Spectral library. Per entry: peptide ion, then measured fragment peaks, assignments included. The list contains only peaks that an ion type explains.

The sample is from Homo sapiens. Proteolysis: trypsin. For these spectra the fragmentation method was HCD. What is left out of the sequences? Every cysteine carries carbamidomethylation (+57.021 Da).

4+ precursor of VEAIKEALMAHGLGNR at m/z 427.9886
201.087	24	int(EA)
201.123	58	a(2)
229.118	23	b(2)
327.177	53	y(6)^2+
346.182	20	y(3)
432.898	31	y(12)^3+
494.273	32	y(14)^3+
516.294	100	y(5)
520.278	31	y(10)^2+
537.289	31	y(15)^3+
584.798	50	y(11)^2+
648.846	49	y(12)^2+
653.338	67	y(6)
724.391	43	y(7)
855.418	41	y(8)
Confidence: 99%